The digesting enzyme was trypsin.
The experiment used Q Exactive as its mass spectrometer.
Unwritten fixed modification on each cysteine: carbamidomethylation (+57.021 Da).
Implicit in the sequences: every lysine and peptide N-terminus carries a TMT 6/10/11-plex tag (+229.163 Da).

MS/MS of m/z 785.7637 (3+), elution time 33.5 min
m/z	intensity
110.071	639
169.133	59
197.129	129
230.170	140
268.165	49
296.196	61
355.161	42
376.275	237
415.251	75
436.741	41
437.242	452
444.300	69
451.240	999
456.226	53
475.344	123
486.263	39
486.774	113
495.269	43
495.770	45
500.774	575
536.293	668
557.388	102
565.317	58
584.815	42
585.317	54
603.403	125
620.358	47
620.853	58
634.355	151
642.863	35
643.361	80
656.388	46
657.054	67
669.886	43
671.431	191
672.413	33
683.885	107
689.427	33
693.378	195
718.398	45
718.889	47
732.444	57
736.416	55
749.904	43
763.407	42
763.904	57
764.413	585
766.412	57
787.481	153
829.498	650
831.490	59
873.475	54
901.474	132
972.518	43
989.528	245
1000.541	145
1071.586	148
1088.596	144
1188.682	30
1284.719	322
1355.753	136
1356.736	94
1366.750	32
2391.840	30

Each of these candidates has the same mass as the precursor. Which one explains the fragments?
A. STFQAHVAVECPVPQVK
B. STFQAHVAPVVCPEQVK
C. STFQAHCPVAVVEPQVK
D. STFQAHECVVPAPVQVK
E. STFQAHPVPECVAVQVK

B, STFQAHVAPVVCPEQVK. Matched b and y ions stand at 15 for A, 25 for B, 11 for C, 8 for D and 8 for E.

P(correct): 99%
Peak labels: 110.071 (Imm-H), 169.133 (int PV-CO), 197.129 (int PV), 230.170 (intact tag), 268.165 (int VAP), 296.196 (int PVV), 355.161 (int PEQ), 376.275 (y1), 415.251 (y5++), 451.240 (b6++), 456.226 (int PVVC), 475.344 (y2), 486.263 (y6-H2O++), 495.269 (y6++), 495.770 (y6++ isotope), 500.774 (b7++), 536.293 (b8++), 565.317 (b3), 584.815 (b9++), 585.317 (b9++ isotope), 603.403 (y3), 634.355 (b10++), 642.863 (y9++), 683.885 (b11++), 693.378 (b4), 732.444 (y4), 736.416 (a5), 763.904 (b12++), 764.413 (b5), 829.498 (y5), 873.475 (a6), 901.474 (b6), 989.528 (y6), 1000.541 (b7), 1071.586 (b8), 1088.596 (y7), 1284.719 (y9), 1355.753 (y10)